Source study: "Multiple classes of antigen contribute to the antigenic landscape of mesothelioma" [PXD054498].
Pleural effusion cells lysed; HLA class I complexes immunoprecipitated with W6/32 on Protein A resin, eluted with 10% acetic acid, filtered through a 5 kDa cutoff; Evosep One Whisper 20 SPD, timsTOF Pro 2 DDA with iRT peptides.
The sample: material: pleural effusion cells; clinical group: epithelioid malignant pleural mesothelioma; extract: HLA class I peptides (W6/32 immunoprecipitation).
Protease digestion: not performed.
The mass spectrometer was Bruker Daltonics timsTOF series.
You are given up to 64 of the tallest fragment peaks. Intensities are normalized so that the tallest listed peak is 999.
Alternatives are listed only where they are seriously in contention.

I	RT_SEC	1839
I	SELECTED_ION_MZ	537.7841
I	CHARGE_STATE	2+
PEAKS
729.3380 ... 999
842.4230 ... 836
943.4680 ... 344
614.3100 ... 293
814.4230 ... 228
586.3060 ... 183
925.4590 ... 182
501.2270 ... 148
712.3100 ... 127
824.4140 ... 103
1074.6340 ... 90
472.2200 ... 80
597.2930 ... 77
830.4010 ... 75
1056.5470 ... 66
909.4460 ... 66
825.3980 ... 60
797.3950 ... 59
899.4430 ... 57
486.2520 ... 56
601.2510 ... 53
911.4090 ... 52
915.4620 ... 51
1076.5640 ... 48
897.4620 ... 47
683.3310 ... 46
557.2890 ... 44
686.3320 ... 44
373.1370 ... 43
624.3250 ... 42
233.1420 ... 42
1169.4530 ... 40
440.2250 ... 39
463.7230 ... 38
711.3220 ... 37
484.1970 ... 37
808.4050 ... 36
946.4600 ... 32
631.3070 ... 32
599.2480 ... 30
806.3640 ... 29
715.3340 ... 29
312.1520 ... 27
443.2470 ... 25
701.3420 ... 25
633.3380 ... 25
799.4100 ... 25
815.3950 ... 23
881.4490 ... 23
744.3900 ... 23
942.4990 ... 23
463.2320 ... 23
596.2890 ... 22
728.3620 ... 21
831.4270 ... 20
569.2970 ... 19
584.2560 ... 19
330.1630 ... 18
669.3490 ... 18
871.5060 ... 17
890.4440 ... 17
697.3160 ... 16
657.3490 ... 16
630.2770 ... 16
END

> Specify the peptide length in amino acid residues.
A total of 9 residues.

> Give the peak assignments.
| m/z | ion |
|---|---|
| 946.4600 | y8 |
| 501.2270 | b4 |
| 614.3100 | b5 +I |
| 729.3380 | b6 +D |
| 842.4230 | b7 +I |
| 943.4680 | b8 +T |
| 443.2470 | y4-H2O |
| 799.4100 | y7-H2O |
| 484.1970 | b4-NH3 |
| 711.3220 | b6-H2O |
| 712.3100 | b6-NH3 |
| 824.4140 | b7-H2O |
| 825.3980 | b7-NH3 |
| 925.4590 | b8-H2O |
| 463.2320 | b8-H2O(2+) |
| 463.7230 | b8-NH3(2+) |
| 701.3420 | a6 |
| 814.4230 | a7 |
| 915.4620 | a8 |
| 312.1520 | int. DIT-H2O |
| 330.1630 | int. DIT |
| 373.1370 | int. EEN |

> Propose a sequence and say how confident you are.
KEENIDITL (99%)

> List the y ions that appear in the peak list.
y8.

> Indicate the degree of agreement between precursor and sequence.
Theoretical m/z = 537.7875, thus error = -6.3 ppm.

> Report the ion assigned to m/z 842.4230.
The ion b7 accounts for m/z 842.4230: the first 7 residues (KEENIDI), charge 1+.

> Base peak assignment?
The signal at m/z 729.3380 is annotated b6: the first 6 residues (KEENID), charge 1+.